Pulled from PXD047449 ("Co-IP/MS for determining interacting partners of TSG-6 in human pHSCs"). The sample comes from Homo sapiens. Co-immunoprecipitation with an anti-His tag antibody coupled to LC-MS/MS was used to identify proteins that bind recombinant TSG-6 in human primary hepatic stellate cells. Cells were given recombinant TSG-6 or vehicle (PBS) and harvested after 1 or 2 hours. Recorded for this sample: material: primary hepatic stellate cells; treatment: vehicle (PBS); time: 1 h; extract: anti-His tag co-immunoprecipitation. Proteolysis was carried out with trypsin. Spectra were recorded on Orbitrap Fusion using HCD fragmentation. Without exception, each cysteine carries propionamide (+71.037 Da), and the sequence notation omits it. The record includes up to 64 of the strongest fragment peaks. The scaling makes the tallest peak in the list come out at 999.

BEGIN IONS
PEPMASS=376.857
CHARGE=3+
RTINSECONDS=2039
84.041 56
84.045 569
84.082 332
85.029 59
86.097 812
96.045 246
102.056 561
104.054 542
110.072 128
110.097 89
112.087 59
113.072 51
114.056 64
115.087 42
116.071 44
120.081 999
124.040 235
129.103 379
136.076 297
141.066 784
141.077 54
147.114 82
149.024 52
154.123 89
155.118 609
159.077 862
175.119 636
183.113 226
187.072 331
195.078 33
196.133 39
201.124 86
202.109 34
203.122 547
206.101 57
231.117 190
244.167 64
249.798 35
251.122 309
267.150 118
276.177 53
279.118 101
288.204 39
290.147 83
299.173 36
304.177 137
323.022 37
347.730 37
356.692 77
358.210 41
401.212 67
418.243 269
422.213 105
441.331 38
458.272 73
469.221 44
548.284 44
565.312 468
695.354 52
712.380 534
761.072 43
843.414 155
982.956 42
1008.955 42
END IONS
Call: GEVMFFKDR (confidence 99%)
PTMs: none
Molecular formula: C51H77N13O14S
Matched intensity: 50%
Bonds covered: 7 of 8
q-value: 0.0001
From protein: Interstitial collagenase (MMP1, P03956)
Position in protein: 292-300
Observed mass: 1127.549 Da
Residues whose order the peaks leave open: G1-E2
Identified fragments: 175.12 -> y(1), 290.15 -> y(2), 418.24 -> y(3), 565.31 -> y(4), 712.38 -> y(5), 356.69 -> y(5)(2+), 843.41 -> y(6), 422.21 -> y(6)(2+), 187.07 -> b(2), 401.21 -> y(3)-NH3, 548.28 -> y(4)-NH3, 695.35 -> y(5)-NH3, 159.08 -> a(2), 84.05 -> immonium E-H2O, 84.08 -> immonium K-NH3, 102.06 -> immonium E, 104.05 -> immonium M, 112.09 -> immonium R-NH3, 120.08 -> immonium F